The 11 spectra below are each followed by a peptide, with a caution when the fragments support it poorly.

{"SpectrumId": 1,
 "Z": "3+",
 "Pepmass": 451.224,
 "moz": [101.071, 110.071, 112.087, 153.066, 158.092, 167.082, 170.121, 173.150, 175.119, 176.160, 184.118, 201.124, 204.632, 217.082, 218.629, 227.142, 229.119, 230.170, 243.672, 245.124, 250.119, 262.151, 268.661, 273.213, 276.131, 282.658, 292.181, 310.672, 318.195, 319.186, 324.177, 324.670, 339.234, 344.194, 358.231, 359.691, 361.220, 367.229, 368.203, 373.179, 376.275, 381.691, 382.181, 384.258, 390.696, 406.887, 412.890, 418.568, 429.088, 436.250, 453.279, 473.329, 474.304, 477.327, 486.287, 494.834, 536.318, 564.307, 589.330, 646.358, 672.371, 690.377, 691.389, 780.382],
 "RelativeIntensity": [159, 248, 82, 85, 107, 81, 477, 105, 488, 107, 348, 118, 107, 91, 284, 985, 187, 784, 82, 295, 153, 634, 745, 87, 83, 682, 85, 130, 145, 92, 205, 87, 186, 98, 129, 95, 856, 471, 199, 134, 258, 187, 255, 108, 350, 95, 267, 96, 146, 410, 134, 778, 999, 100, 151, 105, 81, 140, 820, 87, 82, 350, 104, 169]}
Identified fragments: y1 +R (175.12) | y2 +S (262.15) | y3 +V (361.22) | y4 +L (474.30) | y5 +D (589.33) | y6 +T (690.38) | b1 +[TMT6plex]-H (367.23) | b1++ (184.12) | y1-NH3 (158.09) | y2-NH3 (245.12) | y3-NH3 (344.19) | y6-H2O (672.37) | b2-H3PO4 (436.25) | b2-H3PO4++ (218.63) | b3-H3PO4 (564.31) | b3-H3PO4++ (282.66) | b5-H3PO4 (780.38) | b5-H3PO4++ (390.70) | a1 (339.23) | precursor-H3PO4+++ (418.57) | internal DL-CO (201.12) | internal TD (217.08) | internal DL (229.12) | imm(Q) (101.07) | imm(H) (110.07) | imm(R-NH3) (112.09) | tag ion (230.17)
Peptide candidates:
1. [TMT6plex]-HS[Phospho]QTDLVSR, 0.99
Matched intensity: 57%; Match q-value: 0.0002; Protein match: Tumor protein p53-inducible protein 11 (Tp53i11, B3DMA0)

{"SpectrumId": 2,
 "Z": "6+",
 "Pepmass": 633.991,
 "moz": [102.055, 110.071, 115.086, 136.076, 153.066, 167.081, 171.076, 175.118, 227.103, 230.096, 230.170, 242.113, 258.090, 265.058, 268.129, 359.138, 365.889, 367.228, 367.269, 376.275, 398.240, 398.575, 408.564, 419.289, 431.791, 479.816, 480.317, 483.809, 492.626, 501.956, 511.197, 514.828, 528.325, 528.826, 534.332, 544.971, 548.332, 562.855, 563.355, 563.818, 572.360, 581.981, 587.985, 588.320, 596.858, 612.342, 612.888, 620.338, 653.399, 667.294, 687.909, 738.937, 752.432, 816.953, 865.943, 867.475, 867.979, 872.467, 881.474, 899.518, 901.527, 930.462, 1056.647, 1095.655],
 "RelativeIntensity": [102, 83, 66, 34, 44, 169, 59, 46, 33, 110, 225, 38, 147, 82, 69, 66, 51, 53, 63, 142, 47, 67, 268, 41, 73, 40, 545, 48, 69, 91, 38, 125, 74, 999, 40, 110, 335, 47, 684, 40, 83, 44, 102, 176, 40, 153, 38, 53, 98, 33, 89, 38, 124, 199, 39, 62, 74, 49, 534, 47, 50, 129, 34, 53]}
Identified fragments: y1 +K[TMT6plex] (376.28) | y2++ +K[TMT6plex] (367.27) | y3++ +E (431.79) | y5++ +S[Phospho]P (563.82) | y6++ +P (612.34) | y6+++ (408.56) | b1 +[TMT6plex]-H (367.23) | b2 +I (480.32) | b3++ +K[TMT6plex] (419.29) | b4++ +E (483.81) | b5 +E (1095.66) | b5++ (548.33) | b5+++ (365.89) | b6++ +P (596.86) | b6+++ (398.24) | b7++ +L (653.40) | b10++ +S[Phospho]EE (865.94) | b11++ +E (930.46) | y5-H3PO4++ (514.83) | y6-H3PO4++ (563.36) | y7-H3PO4++ (612.89) | b8-H3PO4++ (687.91) | b9-H3PO4++ (752.43) | b10-H3PO4++ (816.95) | b11-H3PO4++ (881.47) | internal EP (227.10) | internal PC[Carbamidomethyl]-CO (230.10) | internal PC[Carbamidomethyl] (258.09) | internal PS[Phospho] (265.06) | internal PC[Carbamidomethyl]T (359.14) | imm(E) (102.06) | imm(H) (110.07) | tag ion (230.17) | b6+++ M+1 (398.58)
Peptide candidates:
1. [TMT6plex]-HIK[TMT6plex]EEPLS[Phospho]EEEPC[Carbamidomethyl]TSTAVPS[Phospho]PEK[TMT6plex]K[TMT6plex], 0.99
Matched intensity: 63%; Protein match: Nucleolar protein 58 (Nop58, Q9QZ86)

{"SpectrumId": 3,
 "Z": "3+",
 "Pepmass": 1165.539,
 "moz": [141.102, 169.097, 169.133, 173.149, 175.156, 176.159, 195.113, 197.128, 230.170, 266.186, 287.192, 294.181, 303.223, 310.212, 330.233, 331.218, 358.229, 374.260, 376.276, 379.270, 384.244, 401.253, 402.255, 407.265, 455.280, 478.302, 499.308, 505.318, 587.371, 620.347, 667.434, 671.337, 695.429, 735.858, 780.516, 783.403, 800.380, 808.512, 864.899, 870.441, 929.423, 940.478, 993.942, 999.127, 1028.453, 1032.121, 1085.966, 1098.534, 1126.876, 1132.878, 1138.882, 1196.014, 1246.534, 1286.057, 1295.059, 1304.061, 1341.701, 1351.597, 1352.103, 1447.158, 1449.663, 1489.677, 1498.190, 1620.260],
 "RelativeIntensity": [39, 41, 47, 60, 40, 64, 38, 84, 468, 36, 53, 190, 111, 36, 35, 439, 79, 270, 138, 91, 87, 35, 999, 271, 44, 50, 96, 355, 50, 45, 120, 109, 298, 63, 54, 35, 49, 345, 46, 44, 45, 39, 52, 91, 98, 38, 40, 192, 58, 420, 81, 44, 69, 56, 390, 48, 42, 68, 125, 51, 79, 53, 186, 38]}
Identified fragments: y1 +K[TMT6plex] (376.28) | y2 +E (505.32) | y3 +D (620.35) | y4 +Y (783.40) | y5 +S (870.44) | y7 +PM (1098.53) | y9++ +SR (671.34) | y10++ +E (735.86) | y11++ +E (800.38) | y12++ +E (864.90) | y13++ +E (929.42) | y14++ +E (993.94) | b1 +[TMT6plex]-T (331.22) | b2 +A (402.26) | b3 +P (499.31) | b5 +PV (695.43) | b6 +L (808.51) | y15-H3PO4++ (1028.45) | y16-H3PO4++ (1085.97) | y18-H3PO4++ (1196.01) | y19-H3PO4++ (1246.53) | y20-H3PO4++ (1295.06) | y21-H3PO4++ (1351.60) | y23-H3PO4++ (1449.66) | y24-H3PO4++ (1498.19) | b2-H2O (384.24) | a1 (303.22) | a2 (374.26) | a5 (667.43) | a6 (780.52) | precursor-H3PO4+++ (1132.88) | internal AP-CO (141.10) | internal AP (169.10) | internal PV-CO (169.13) | internal PP (195.11) | internal PV (197.13) | internal PPV (294.18) | internal PVL (310.21) | internal PPVL (407.27) | tag ion (230.17) | y21-H3PO4++ M+1 (1352.10)
Peptide candidates:
1. [TMT6plex]-TAPPVLPTGYDS[Phospho]EEEEESRPMSYDEK[TMT6plex], 0.98
Matched intensity: 85%; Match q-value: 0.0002; Protein match: Bromodomain-containing protein 2 (Brd2, Q6MGA9)

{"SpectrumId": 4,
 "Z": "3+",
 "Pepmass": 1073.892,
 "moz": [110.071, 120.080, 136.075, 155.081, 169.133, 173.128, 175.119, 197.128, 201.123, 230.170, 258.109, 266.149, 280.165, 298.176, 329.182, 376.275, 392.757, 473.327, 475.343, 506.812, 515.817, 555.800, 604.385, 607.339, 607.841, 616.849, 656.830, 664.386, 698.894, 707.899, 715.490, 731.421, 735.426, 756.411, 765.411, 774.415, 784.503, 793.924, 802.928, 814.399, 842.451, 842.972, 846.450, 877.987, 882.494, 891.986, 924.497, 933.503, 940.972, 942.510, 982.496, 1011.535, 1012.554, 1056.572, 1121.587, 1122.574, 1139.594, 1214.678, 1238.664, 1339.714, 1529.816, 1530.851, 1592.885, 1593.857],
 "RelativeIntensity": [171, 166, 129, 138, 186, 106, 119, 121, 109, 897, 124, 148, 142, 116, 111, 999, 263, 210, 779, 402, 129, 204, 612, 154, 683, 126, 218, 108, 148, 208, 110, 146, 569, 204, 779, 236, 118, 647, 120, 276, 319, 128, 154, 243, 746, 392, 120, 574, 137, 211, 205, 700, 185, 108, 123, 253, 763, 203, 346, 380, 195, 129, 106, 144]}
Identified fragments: y1 +K[TMT6plex] (376.28) | y2 +V (475.34) | y3 +E (604.39) | y4 +M (735.43) | y6 +EF (1011.54) | y7 +Q (1139.59) | y8 +V (1238.66) | y9 +T (1339.71) | b2 +[TMT6plex]-QK[TMT6plex] (715.49) | b5++ +S[Phospho]LD (555.80) | b7++ +SD (656.83) | b10++ +LSD (814.40) | b13++ +GPV (940.97) | y7-H2O (1121.59) | y7-NH3 (1122.57) | b3-H3PO4 (784.50) | b3-H3PO4++ (392.76) | b5-H3PO4++ (506.81) | b7-H3PO4 (1214.68) | b7-H3PO4++ (607.84) | b8-H3PO4++ (664.39) | b9-H3PO4++ (707.90) | b10-H3PO4 (1529.82) | b10-H3PO4++ (765.41) | b11-H3PO4++ (793.92) | b12-H3PO4++ (842.45) | b13-H3PO4++ (891.99) | b14-H3PO4++ (942.51) | b14-H2O++ (982.50) | internal GP (155.08) | internal PV-CO (169.13) | internal LS-CO (173.13) | internal PV (197.13) | internal LS (201.12) | internal QE (258.11) | internal PVT-H2O (280.17) | internal PVT (298.18) | internal TVQ (329.18) | imm(F) (120.08) | tag ion (230.17)
Peptide candidates:
1. [TMT6plex]-QK[TMT6plex]S[Phospho]LDSDLSDGPVTVQEFMEVK[TMT6plex], 0.99
Matched intensity: 74%; Protein match: ARF GTPase-activating protein GIT2 (Git2, Q66H91)

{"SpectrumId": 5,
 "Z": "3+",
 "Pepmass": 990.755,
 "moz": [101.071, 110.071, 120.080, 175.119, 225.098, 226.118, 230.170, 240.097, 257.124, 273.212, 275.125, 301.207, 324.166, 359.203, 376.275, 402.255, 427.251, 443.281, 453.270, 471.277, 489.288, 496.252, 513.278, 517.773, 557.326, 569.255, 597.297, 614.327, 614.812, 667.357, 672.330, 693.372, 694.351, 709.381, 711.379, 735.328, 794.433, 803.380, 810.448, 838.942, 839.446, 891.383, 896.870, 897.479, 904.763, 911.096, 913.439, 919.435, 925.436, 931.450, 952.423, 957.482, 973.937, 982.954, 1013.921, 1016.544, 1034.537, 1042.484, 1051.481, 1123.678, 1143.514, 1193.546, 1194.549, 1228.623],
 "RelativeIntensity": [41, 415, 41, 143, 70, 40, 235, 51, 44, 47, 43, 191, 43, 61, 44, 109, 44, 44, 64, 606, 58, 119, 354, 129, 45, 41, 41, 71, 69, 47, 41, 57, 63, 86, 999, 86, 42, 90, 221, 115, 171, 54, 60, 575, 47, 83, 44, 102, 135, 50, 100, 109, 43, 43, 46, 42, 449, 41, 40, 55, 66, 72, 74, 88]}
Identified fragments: y1 +R (175.12) | y3 +PS (359.20) | y5 +PG (513.28) | y6 +T (614.33) | y7 +P (711.38) | y8 +V (810.45) | y9 +S (897.48) | y10 +H (1034.54) | y10++ (517.77) | y12 +GH (1228.62) | y12++ (614.81) | y13++ +D (672.33) | y15++ +FD (803.38) | b1 +[TMT6plex]-A (301.21) | b2 +T (402.26) | b3 +S[Phospho] (569.26) | y5-NH3 (496.25) | y6-NH3 (597.30) | y7-H2O (693.37) | y7-NH3 (694.35) | y19-NH3++ (973.94) | b3-H3PO4 (471.28) | b5-H3PO4 (735.33) | a1 (273.21) | internal HS (225.10) | internal HH (275.13) | internal HSV (324.17) | imm(H) (110.07) | imm(F) (120.08) | tag ion (230.17)
Peptide candidates:
1. [TMT6plex]-ATS[Phospho]PS[Phospho]SSVSGDFDDGHHSVPTPGPSR, 0.45
2. [TMT6plex]-ATS[Phospho]PSS[Phospho]SVSGDFDDGHHSVPTPGPSR, 0.20
3. [TMT6plex]-ATS[Phospho]PSSS[Phospho]VSGDFDDGHHSVPTPGPSR, 0.15
4. [TMT6plex]-ATS[Phospho]PSSSVS[Phospho]GDFDDGHHSVPTPGPSR, 0.10
Positional isomers that this scan does not fully resolve.

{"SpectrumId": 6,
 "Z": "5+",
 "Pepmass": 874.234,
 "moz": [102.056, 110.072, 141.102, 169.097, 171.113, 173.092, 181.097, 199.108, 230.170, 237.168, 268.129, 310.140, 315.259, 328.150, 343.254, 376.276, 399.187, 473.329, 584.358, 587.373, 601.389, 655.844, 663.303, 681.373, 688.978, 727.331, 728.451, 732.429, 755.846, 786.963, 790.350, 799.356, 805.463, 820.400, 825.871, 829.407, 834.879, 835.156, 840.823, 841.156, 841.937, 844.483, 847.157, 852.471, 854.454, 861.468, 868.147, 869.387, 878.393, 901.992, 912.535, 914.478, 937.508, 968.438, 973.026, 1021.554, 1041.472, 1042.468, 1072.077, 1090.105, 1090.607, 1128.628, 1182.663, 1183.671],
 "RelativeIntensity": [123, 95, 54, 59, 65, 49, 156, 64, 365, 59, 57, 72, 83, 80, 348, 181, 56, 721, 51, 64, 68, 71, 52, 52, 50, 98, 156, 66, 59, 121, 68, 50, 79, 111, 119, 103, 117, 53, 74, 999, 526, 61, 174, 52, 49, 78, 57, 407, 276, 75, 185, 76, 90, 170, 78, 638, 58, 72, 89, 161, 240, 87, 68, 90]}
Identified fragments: y1 +K[TMT6plex] (376.28) | y2 +P (473.33) | y2++ (237.17) | y3 +Q (601.39) | y4 +M (732.43) | y5 +E (861.47) | y8 +PGL (1128.63) | y10++ +K[TMT6plex]S (786.96) | y11++ +D (844.48) | y12++ +D (901.99) | y13++ +A (937.51) | y14++ +A (973.03) | y15++ +P (1021.55) | y15+++ (681.37) | y16++ +T (1072.08) | b7 (1041.47) | b9++ +HF (663.30) | b10++ +Q (727.33) | b11++ +G (755.85) | b12++ +S (799.36) | b13++ +A (834.88) | b14++ +S (878.39) | y3-NH3 (584.36) | b12-H2O++ (790.35) | b13-H2O++ (825.87) | b14-H3PO4++ (829.41) | b14-H2O++ (869.39) | b16-H2O++ (968.44) | internal PA-CO (141.10) | internal PA (169.10) | internal GL (171.11) | internal AT (173.09) | internal PT-H2O (181.10) | internal PT (199.11) | internal PTE-H2O (310.14) | internal PTE (328.15) | internal PTEA (399.19) | imm(E) (102.06) | imm(H) (110.07) | tag ion (230.17) | b7 M+1 (1042.47)
Peptide candidates:
1. [TMT6plex]-TSS[Phospho]VVEEHFQGSASPTEAATPAADDK[TMT6plex]SPGLEMQPK[TMT6plex], 0.45
2. [TMT6plex]-TS[Phospho]SVVEEHFQGSASPTEAATPAADDK[TMT6plex]SPGLEMQPK[TMT6plex], 0.40
3. [TMT6plex]-T[Phospho]SSVVEEHFQGSASPTEAATPAADDK[TMT6plex]SPGLEMQPK[TMT6plex], 0.15
Positional isomers that this scan does not fully resolve.

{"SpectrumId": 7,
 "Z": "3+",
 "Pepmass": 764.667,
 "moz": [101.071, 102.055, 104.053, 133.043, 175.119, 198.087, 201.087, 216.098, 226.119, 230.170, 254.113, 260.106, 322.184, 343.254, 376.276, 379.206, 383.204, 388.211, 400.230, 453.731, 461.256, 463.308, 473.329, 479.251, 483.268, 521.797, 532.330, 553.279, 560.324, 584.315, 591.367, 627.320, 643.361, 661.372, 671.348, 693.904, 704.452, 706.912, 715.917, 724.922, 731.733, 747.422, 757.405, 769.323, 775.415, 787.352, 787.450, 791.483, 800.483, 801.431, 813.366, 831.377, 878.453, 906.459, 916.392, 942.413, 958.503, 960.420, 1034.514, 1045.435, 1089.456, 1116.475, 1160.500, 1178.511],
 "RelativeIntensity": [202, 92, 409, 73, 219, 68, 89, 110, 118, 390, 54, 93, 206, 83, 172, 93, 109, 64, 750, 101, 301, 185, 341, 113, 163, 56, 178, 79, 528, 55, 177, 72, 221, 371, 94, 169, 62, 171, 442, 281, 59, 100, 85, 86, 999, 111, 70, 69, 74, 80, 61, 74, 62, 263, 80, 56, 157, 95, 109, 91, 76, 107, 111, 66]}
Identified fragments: y1 +R (175.12) | y3 +PQ (400.23) | y6 +STT[Phospho] (769.32) | b3 +[TMT6plex]-SGS (461.26) | b4 +V (560.32) | b5 +T (661.37) | b6 +N (775.42) | b7 +M (906.46) | b8 +Q (1034.51) | y3-NH3 (383.20) | y4-H3PO4 (483.27) | y5-H3PO4 (584.32) | y6-H3PO4 (671.35) | y7-H3PO4 (831.38) | y8-H3PO4 (960.42) | y9-H3PO4 (1089.46) | y10-H3PO4 (1160.50) | b5-H2O (643.36) | b6-H2O (757.41) | a4 (532.33) | a6 (747.42) | internal TN-H2O (198.09) | internal AE (201.09) | internal TN (216.10) | internal PQ (226.12) | internal MQ (260.11) | imm(Q) (101.07) | imm(E) (102.06) | imm(M) (104.05) | imm(C(cam)) (133.04) | tag ion (230.17)
Peptide candidates:
1. [TMT6plex]-SGSVTNMQAEEC[Carbamidomethyl]STT[Phospho]PQR, 0.98
Matched intensity: 62%; Protein match: Serine/arginine repetitive matrix 2 (Srrm2, A0A8I6A2Y2)

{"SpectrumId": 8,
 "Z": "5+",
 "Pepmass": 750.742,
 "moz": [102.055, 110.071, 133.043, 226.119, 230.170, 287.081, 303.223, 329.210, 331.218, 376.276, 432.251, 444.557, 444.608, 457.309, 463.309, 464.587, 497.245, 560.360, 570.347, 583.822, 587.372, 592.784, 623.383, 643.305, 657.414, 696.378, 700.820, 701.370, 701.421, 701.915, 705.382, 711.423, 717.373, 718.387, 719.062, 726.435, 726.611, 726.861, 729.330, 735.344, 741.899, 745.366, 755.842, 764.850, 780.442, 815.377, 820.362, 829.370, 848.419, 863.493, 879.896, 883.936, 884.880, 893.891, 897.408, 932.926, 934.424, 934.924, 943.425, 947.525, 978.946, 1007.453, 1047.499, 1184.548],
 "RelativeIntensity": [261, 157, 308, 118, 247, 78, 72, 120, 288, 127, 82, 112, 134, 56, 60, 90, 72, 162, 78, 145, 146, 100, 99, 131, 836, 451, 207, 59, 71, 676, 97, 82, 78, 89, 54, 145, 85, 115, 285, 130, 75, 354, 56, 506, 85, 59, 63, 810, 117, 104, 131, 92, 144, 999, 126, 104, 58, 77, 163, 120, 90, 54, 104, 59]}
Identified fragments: y1 +K[TMT6plex] (376.28) | y2 +S (463.31) | y3 +P (560.36) | y4 +P (657.41) | y4++ (329.21) | y11++ (745.37) | y11+++ (497.25) | y14++ +GSC[Carbamidomethyl] (897.41) | y15++ +A (932.93) | b1 +[TMT6plex]-T (331.22) | b4 +PAA (570.35) | b8 (1047.50) | b9 +H (1184.55) | b9++ (592.78) | b10++ +T (643.31) | b11++ +D (700.82) | b12++ +G (729.33) | b13++ +A (764.85) | b14++ +E (829.37) | b15++ +E (893.89) | b16++ +V (943.43) | b17++ +A (978.95) | b18++ +G (1007.45) | y5-H3PO4 (726.44) | y6-H3PO4 (863.49) | y6-H3PO4++ (432.25) | y9-H3PO4++ (583.82) | y11-H3PO4++ (696.38) | y14-H3PO4++ (848.42) | y15-H3PO4++ (883.94) | b13-H2O++ (755.84) | b14-H2O++ (820.36) | b15-H2O++ (884.88) | b16-H2O++ (934.42) | a1 (303.22) | internal PQ (226.12) | imm(E) (102.06) | imm(H) (110.07) | imm(C(cam)) (133.04) | tag ion (230.17) | b16-H2O++ M+1 (934.92)
Peptide candidates:
1. [TMT6plex]-TPAASEC[Carbamidomethyl]THTDGAEEVAGSC[Carbamidomethyl]PQTTTHS[Phospho]PPSK[TMT6plex], 0.99
Matched intensity: 76%; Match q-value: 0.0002; Protein match: Ubiquitin carboxyl-terminal hydrolase BAP1 (Bap1, D3ZHS6)

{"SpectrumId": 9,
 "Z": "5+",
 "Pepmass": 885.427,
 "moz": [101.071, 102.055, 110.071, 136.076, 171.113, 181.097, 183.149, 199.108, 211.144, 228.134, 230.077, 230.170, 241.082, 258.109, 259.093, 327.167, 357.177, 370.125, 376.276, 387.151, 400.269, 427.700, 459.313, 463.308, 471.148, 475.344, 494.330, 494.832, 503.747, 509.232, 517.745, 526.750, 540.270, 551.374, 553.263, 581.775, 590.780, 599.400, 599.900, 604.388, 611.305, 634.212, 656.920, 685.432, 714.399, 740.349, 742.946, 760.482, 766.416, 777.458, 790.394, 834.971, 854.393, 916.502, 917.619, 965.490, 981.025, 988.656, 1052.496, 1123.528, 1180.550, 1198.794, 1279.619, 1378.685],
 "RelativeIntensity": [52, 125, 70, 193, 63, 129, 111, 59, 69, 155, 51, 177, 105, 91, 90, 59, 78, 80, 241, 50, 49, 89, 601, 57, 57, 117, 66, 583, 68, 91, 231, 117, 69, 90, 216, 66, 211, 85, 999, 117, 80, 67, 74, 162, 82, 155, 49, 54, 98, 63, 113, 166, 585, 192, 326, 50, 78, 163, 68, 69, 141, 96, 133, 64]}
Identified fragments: y1 +K[TMT6plex] (376.28) | y4 +PSK[TMT6plex] (917.62) | y4++ (459.31) | y5 +A (988.66) | y5++ (494.83) | y6++ +I (551.37) | y7 +P (1198.79) | y7++ (599.90) | y7+++ (400.27) | y8++ +N (656.92) | y9++ +G (685.43) | y10++ +D (742.95) | y13++ +YDS[Phospho] (965.49) | b2 +[TMT6plex]-YM[Oxidation] (540.27) | b3 +A (611.31) | b4 +E (740.35) | b5 +N (854.39) | b7 +PT (1052.50) | b8 +A (1123.53) | b9 +G (1180.55) | b10 +V (1279.62) | b11 +V (1378.69) | y11-H3PO4++ (777.46) | y12-H3PO4++ (834.97) | y13-H3PO4++ (916.50) | y14-H3PO4++ (981.03) | b5-CH4SO (790.39) | internal PT-CO (171.11) | internal PT-H2O (181.10) | internal PI-CO (183.15) | internal PT (199.11) | internal PI (211.14) | internal VQ (228.13) | internal DN (230.08) | internal EE-H2O (241.08) | internal QE (258.11) | internal EE (259.09) | internal PTAG (327.17) | internal VQE (357.18) | internal QEE (387.15) | imm(Q) (101.07) | imm(E) (102.06) | imm(Y) (136.08) | tag ion (230.17)
Peptide candidates:
1. [TMT6plex]-YM[Oxidation]AENPTAGVVQEEEEDNLEYDS[Phospho]DGNPIAPSK[TMT6plex]K[TMT6plex], 0.99
Matched intensity: 78%; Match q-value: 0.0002; Protein match: ATP-dependent RNA helicase DDX42 (Ddx42, A0A8I5ZLP6)

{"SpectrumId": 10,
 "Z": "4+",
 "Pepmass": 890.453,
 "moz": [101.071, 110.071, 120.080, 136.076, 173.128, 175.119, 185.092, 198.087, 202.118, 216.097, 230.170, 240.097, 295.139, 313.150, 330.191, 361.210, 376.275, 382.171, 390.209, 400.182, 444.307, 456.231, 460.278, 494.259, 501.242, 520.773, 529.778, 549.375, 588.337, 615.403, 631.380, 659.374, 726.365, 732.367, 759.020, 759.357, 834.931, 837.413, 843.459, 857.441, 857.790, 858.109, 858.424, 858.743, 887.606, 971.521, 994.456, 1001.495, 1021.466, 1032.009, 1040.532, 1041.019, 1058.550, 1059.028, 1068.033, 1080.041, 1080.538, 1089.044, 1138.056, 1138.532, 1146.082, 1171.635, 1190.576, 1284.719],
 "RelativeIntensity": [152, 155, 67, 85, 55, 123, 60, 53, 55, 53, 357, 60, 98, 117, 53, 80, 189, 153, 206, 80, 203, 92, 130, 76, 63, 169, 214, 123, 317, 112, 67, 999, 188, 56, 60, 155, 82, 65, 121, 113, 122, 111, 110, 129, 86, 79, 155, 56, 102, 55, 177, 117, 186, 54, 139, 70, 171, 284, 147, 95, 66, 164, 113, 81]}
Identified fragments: y1 +R (175.12) | y3 +QS (390.21) | y9 (994.46) | y11 +PV (1190.58) | y20+++ (759.02) | b1 +[TMT6plex]-M (361.21) | b2 +V (460.28) | b3 +Q (588.34) | b4 +A (659.37) | b6 +PS (843.46) | b7 +Q (971.52) | b8 +S (1058.55) | b9 +L (1171.64) | b10 +L (1284.72) | y15-H3PO4++ (834.93) | y20-H3PO4++ (1089.04) | b8-H2O (1040.53) | a4 (631.38) | internal PS (185.09) | internal SQ-H2O (198.09) | internal SQ (216.10) | internal PSQ-H2O (295.14) | internal PSQ (313.15) | internal PSQS (400.18) | imm(Q) (101.07) | imm(F) (120.08) | tag ion (230.17) | y20+++ M+1 (759.36)
Peptide candidates:
1. [TMT6plex]-MVQAPSQSLLPPAQDRPRS[Phospho]PVPSAFSDQSR, 0.90
Matched intensity: 54%; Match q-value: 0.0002

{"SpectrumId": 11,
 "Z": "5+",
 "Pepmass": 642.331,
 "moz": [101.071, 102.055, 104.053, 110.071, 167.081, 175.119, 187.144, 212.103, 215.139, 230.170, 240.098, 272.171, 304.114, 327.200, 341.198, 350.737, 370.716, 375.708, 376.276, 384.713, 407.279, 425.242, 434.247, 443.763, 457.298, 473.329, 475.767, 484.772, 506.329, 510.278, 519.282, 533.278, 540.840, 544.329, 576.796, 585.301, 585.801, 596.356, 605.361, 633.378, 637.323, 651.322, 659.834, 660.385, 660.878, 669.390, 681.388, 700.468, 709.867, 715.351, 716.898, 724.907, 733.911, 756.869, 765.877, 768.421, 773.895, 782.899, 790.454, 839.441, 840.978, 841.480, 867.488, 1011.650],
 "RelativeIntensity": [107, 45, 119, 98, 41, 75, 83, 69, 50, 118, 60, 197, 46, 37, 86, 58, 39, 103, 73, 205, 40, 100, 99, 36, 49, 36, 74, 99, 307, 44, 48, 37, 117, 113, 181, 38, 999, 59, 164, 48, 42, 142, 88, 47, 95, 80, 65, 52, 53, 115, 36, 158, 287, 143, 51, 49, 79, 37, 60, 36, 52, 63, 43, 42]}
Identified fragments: y1 +R (175.12) | y2 +P (272.17) | y4 +AK[TMT6plex] (700.47) | y4++ (350.74) | y5++ +L (407.28) | y7 +PT (1011.65) | y7++ (506.33) | y11++ (782.90) | y12++ +I (839.44) | b3 +[TMT6plex]-GGI (457.30) | b4 +S (544.33) | b5 +H (681.39) | b5++ (341.20) | b6 +S (768.42) | b6++ (384.71) | b7 +V (867.49) | b7++ (434.25) | b8++ +T (484.77) | b10++ +SD (585.80) | b11++ +M (651.32) | b12++ +Q (715.35) | b13++ +T (765.88) | y8-H3PO4++ (540.84) | y9-H3PO4++ (605.36) | y10-H3PO4++ (669.39) | y10-NH3++ (709.87) | y11-H3PO4++ (733.91) | y11-H2O++ (773.90) | y12-H3PO4++ (790.45) | y13-H3PO4++ (840.98) | b6-H2O++ (375.71) | b7-H2O++ (425.24) | b8-H2O++ (475.77) | b9-H2O++ (519.28) | b10-H2O++ (576.80) | b13-H2O++ (756.87) | internal TI-CO (187.14) | internal TI (215.14) | internal TSD (304.11) | imm(Q) (101.07) | imm(E) (102.06) | imm(M) (104.05) | imm(H) (110.07) | tag ion (230.17) | y13-H3PO4++ M+1 (841.48)
Peptide candidates:
1. [TMT6plex]-GGISHSVTSDMQTIEQES[Phospho]PTLAK[TMT6plex]PR, 0.99
Matched intensity: 83%; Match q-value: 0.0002; Protein match: ADP-ribosylation factor GTPase-activating protein 3 (Arfgap3, Q4KLN7)

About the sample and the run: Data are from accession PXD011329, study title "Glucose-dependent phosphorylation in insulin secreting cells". The biological material was derived from Rattus norvegicus. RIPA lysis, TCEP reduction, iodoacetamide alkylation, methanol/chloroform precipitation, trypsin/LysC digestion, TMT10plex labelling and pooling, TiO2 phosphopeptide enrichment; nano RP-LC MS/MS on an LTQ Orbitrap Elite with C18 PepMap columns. For digestion, trypsin was used. Acquisition instrument: LTQ Orbitrap Elite.